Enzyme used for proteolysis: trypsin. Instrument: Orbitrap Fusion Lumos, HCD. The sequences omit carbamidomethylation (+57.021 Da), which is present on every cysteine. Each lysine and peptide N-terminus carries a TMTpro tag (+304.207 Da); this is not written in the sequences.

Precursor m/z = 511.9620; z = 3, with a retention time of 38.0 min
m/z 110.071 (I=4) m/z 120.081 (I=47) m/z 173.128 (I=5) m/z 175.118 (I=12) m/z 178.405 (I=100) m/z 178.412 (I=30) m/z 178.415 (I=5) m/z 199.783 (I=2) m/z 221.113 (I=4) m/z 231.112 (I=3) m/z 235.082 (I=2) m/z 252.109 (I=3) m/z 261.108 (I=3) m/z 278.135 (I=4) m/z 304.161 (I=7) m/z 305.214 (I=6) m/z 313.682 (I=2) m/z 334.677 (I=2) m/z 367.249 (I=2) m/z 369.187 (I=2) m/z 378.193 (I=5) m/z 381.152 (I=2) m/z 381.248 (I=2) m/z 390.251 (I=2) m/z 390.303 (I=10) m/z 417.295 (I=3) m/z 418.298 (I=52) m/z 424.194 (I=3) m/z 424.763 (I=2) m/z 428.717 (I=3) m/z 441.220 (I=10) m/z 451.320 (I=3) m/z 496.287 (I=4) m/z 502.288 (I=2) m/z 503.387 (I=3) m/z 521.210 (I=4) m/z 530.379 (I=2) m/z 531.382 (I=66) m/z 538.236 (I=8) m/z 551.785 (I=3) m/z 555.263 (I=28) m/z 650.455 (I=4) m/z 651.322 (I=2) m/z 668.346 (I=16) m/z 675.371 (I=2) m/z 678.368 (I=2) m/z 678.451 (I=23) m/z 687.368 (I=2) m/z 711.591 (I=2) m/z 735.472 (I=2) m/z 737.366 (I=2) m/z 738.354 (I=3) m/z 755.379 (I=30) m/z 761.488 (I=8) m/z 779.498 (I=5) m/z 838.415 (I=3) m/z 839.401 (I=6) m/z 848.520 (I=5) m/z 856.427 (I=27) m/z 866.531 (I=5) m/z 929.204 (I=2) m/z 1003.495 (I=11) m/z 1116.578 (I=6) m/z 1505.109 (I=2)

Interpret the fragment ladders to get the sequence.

With m/z 511.9620 and charge 3+, the precursor has a neutral mass of 1532.864 Da.

With water plus a proton (19.018) as the starting point, the y ladder from the C-terminus reads:
y1 175.118: +156.100 = R
y2 304.161: +129.043 = E
y3 441.220: +137.059 = H
y4 555.263: +114.043 = N
y5 668.346: +113.083 = L/I
y6 755.379: +87.033 = S
y7 856.427: +101.048 = T
y8 1003.495: +147.068 = F
y9 1116.578: +113.083 = L/I
Interval from the last y ion to the full peptide (MH+): 417.29 = L/I with the terminal +304.21

The b ladder begins at 1.007 (a proton) and is read from the N-terminus:
b1 418.298: +417.291 = L/I with the terminal +304.21
b2 531.382: +113.084 = L/I
b3 678.451: +147.069 = F
b4 779.498: +101.047 = T
b5 866.531: +87.033 = S

ILFTSLNHER is the matched peptide, and its calculated mass is 1532.864 Da. Note that the steps do not separate L from I.

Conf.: firm
Explained peaks: 110.07 (immonium H), 120.08 (immonium F), 175.12 (y1), 221.11 (y3++), 252.11 (internal NH), 278.14 (y4++), 304.16 (y2), 305.21 (whole tag), 334.68 (y5++), 369.19 (y6-H2O++), 378.19 (y6++), 381.15 (internal NHE), 390.30 (a1), 418.30 (b1), 424.19 (y3-NH3), 428.72 (y7++), 441.22 (y3), 503.39 (a2), 531.38 (b2), 538.24 (y4-NH3), 555.26 (y4), 650.46 (a3), 651.32 (y5-NH3), 668.35 (y5), 678.45 (b3), 737.37 (y6-H2O), 738.35 (y6-NH3), 755.38 (y6), 761.49 (b4-H2O), 779.50 (b4), 838.42 (y7-H2O), 839.40 (y7-NH3), 848.52 (b5-H2O), 856.43 (y7), 866.53 (b5), 1003.50 (y8), 1116.58 (y9)